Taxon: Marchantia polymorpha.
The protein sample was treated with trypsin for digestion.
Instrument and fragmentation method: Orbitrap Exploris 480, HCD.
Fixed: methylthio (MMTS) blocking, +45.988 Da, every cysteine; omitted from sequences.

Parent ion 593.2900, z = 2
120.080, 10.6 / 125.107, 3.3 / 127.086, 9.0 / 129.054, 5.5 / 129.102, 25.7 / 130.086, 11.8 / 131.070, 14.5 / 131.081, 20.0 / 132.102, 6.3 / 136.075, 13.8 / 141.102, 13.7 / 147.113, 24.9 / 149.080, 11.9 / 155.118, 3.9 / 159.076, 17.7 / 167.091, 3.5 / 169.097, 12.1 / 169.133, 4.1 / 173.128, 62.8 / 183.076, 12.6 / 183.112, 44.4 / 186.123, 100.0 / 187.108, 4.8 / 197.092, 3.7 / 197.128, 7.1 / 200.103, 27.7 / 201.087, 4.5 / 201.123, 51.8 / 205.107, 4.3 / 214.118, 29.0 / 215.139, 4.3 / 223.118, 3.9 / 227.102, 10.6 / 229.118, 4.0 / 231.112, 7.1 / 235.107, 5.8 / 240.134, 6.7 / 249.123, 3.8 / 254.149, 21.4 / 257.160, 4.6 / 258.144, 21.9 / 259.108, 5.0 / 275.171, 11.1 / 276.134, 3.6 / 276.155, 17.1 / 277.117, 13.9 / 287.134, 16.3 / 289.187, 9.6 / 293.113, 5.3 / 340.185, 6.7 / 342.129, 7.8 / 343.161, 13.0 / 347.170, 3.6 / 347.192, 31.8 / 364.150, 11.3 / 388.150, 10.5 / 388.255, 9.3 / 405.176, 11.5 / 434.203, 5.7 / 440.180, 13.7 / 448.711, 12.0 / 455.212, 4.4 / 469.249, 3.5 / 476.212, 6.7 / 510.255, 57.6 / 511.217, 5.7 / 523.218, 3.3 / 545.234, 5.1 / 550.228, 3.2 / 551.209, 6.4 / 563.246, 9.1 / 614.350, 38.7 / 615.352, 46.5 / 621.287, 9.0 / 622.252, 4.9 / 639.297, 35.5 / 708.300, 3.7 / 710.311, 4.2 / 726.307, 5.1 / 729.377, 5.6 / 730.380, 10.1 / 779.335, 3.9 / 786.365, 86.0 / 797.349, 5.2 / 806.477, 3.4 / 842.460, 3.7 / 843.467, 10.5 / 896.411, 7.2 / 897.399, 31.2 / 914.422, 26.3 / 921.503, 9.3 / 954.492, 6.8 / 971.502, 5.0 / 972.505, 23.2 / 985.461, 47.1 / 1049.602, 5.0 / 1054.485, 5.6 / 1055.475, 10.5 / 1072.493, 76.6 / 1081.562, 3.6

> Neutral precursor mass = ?
With 1.00728 as the proton mass, (m/z − 1.00728) × 2 = 1184.565 Da.

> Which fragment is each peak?
ion	m/z
y1 +K	147.113
y2 +E	276.155
y3 +A	347.192
y4 +Y	510.255
y5 +E	639.297
y6 +F	786.365
y7 +Q	914.422
y8 +A	985.461
y9 +S	1072.493
b2 +IS	201.123
y1-H2O	129.102
y1-NH3	130.086
y2-H2O	258.144
y5-H2O	621.287
y7-H2O	896.411
y7-NH3	897.399
y7-H2O^2	448.711
y9-H2O	1054.485
y9-NH3	1055.475
b2-H2O	183.112
b3-H2O	254.149
a2	173.128
int SA-CO	131.081
int SA	159.076
int AE-H2O	183.076
int AQ	200.103
int AE	201.087
int YA	235.107
int FE-CO	249.123
int FE-H2O	259.108
int QF	276.134
int FE	277.117
int SAQ	287.134
int EY	293.113
int AQF	347.170
int EYA	364.150
int QFE	405.176
int SAQF	434.203
int FEY	440.180
int AQFE	476.212
int FEYA	511.217
imm(F)	120.080
imm(Y)	136.075

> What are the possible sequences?
ISAQFEYAEK 99%

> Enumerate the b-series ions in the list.
b2.

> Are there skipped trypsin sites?
Zero missed sites.